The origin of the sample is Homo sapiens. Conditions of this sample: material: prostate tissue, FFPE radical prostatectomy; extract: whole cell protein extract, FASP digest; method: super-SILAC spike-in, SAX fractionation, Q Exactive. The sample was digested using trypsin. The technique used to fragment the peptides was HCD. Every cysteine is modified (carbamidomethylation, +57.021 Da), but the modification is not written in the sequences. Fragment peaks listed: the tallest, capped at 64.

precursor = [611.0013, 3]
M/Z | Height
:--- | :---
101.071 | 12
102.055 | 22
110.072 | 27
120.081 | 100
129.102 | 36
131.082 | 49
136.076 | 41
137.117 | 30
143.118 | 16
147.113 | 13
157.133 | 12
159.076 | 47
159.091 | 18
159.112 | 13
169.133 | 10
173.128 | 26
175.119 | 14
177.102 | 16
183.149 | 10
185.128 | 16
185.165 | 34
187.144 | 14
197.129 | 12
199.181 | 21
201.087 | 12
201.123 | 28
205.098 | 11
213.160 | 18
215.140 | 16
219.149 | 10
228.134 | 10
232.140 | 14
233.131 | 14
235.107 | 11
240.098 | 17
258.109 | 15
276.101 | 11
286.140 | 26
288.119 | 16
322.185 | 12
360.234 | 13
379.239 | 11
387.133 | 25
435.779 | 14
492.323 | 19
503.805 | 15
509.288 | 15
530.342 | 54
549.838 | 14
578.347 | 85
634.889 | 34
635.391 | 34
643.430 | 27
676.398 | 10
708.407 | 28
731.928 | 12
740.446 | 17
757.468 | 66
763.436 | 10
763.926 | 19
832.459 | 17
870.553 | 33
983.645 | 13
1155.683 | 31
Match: SAEQM(+15.99)IGDIINLGLKGR (0.99)
PTMs: oxidation on M5 | Elemental formula: C77H135N23O26S | Calculated monoisotopic mass: 1829.9669 Da | Mass error: +8.3 ppm | Intensity explained: 54% | Backbone bonds with an ion: 14 of 16 | Protein match: Synemin (SYNM, O15061) | Protein positions: 721-737 | Neutral mass: 1829.982 Da
Assigned peaks: 578.35 (y11^2); 757.47 (y7); 530.34 (y5); 131.08 (a2); 159.08 (b2); 634.89 (y12^2); 635.39 (y12^2 M+1); 870.55 (y8); 1155.68 (y11); 708.41 (y13^2); 643.43 (y6); 286.14 (internal IGD); 102.06 (imm(E)); 763.93 (y14-NH3^2); 492.32 (y9^2); 240.10 (internal EQ-H2O); 740.45 (y7-NH3); 288.12 (b3); 258.11 (internal EQ); 175.12 (y1); 549.84 (y10^2); 232.14 (y2); 435.78 (y8^2); 360.23 (y3); 983.65 (y9); 201.09 (internal AE); 101.07 (imm(Q)); 379.24 (y7^2); 276.10 (internal QM(+15.99)); 763.44 (y14-H2O^2); 228.13 (internal IN)